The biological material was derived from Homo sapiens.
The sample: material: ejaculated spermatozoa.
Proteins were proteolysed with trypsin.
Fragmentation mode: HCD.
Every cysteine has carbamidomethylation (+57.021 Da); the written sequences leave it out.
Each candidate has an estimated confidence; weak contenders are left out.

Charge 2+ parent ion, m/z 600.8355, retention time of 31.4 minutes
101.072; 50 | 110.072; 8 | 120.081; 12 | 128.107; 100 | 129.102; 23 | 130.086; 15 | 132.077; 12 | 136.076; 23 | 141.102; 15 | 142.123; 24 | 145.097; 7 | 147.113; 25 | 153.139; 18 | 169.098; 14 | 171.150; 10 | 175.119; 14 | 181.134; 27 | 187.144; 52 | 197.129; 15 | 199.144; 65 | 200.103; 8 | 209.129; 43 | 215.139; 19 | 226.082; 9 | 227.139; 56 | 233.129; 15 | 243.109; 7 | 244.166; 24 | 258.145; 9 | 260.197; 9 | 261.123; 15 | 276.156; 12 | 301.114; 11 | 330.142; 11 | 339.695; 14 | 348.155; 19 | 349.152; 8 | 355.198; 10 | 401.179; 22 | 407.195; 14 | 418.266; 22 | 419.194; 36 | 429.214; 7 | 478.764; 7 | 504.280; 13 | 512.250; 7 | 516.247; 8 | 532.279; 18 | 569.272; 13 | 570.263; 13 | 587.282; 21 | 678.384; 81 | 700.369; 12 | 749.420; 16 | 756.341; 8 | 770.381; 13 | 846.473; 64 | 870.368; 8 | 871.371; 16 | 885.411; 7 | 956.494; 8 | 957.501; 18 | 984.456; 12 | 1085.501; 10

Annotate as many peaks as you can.
101.072 -> imm Q, 128.107 -> a1, 129.102 -> y1-H2O, 130.086 -> y1-NH3, 136.076 -> imm Y, 141.102 -> internal PA-CO, 147.113 -> y1, 169.098 -> internal PA, 199.144 -> a2, 200.103 -> internal AQ, 209.129 -> b2-H2O, 227.139 -> b2, 233.129 -> internal PY-CO, 260.197 -> y2, 261.123 -> internal PY, 330.142 -> internal PYS-H2O, 339.695 -> y6++, 348.155 -> internal PYS, 355.198 -> b3, 418.266 -> y4, 419.194 -> internal APYS, 429.214 -> internal PAPY, 478.764 -> y9-H2O++, 516.247 -> internal PAPYS, 532.279 -> internal PYSAI, 587.282 -> internal PAPYSA, 678.384 -> y6, 749.420 -> y7, 846.473 -> y8, 957.501 -> y9-NH3

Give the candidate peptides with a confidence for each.
[Acetyl]-LAQPAPYSAIK 0.99

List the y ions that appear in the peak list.
y1, y2, y4, y6, y7 and y8.

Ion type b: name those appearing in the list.
b2 and b3.

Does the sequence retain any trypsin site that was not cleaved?
There are none.